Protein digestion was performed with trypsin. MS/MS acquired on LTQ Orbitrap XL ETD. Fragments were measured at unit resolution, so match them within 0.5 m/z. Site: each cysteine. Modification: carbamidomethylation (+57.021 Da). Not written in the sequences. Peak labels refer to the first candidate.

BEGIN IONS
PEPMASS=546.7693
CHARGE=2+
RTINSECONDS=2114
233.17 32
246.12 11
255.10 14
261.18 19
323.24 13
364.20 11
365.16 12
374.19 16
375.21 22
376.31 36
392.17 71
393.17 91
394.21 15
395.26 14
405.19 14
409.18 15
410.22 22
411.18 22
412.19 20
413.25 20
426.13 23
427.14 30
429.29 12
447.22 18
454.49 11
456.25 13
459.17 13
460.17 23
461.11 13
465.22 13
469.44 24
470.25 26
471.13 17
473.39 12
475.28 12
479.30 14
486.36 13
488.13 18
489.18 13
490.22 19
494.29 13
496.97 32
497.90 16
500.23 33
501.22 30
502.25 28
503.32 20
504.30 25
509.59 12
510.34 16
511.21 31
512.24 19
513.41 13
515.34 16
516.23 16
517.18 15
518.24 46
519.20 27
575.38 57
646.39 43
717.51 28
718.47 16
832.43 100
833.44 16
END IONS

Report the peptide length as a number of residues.
The peptide is 10 residues long.

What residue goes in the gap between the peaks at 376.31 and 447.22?
Measured gap 70.91 versus residue mass 71.04: a match to alanine (A).

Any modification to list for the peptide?
No, there is none to report.

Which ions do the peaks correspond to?
246.12 (y2+ +AR), 375.21 (y3+ +E), 504.30 (y4+ +E), 575.38 (y5+ +A), 646.39 (y6+ +A), 717.51 (y7+ +A), 832.43 (y8+ +D), 261.18 (b2+ +FL), 376.31 (b3+ +D), 447.22 (b4+ +A), 518.24 (b5+ +A), 429.29 (b4-H2O+), 233.17 (a2+), 833.44 (y8+ M+1)

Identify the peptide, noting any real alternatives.
FLDAAAEEAR
Estimated confidence: 0.99

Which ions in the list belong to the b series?
b2, b3, b4 and b5.